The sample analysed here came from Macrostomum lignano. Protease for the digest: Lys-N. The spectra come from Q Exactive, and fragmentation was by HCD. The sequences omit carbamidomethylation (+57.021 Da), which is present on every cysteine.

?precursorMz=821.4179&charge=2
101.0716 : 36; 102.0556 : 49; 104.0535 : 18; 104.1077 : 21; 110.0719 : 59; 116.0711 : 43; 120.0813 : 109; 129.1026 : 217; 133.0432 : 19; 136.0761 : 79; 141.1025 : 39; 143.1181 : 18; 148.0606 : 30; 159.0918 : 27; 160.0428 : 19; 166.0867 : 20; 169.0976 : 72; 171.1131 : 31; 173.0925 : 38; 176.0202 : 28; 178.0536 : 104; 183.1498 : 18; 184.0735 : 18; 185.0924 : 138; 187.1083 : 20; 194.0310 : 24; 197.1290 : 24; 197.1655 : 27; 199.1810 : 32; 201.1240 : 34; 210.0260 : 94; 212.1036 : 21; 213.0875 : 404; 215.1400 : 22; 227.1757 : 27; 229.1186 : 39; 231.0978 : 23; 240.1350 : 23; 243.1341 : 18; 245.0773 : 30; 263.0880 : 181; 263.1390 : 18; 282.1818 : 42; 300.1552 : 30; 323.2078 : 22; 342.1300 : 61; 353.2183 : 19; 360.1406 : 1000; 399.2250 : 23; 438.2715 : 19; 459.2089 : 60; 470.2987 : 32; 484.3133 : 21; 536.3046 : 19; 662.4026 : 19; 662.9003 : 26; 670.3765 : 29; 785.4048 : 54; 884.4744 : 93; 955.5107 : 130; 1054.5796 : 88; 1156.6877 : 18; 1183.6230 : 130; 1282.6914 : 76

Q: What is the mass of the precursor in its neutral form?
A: 1640.821 Da, i.e. (m/z − 1.00728) × 2.

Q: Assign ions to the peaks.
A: 148.0606: y1+ | 263.0880: y2+ | 360.1406: y3+ | 459.2089: y4+ | 470.2987: b4+ | 670.3765: b6+ | 785.4048: b7+ | 884.4744: b8+ | 955.5107: b9+ | 1054.5796: b10+ | 1183.6230: b11+ | 1282.6914: b12+ | 245.0773: y2-H2O+ | 342.1300: y3-H2O+ | 143.1181: int. VA-CO | 171.1131: int. VA | 185.0924: int. PD-CO | 197.1290: int. VP | 199.1810: int. LL-CO | 201.1240: int. LD-CO | 213.0875: int. PD | 227.1757: int. LL | 229.1186: int. LD | 300.1552: int. LDA | 399.2250: int. VAVE | 102.0556: immonium E

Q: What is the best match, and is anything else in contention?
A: KLLDAEDVAVEVPDE (very strong, 99%)

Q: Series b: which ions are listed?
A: b4, b6, b7, b8, b9, b10, b11 and b12.

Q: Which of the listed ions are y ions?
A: y1, y2, y3 and y4.

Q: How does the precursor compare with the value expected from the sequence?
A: Against the calculated m/z of 821.4145, the error is +4.1 ppm.

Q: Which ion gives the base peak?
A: That peak, m/z 360.1406, is y3+: the last 3 residues (PDE), charge 1+.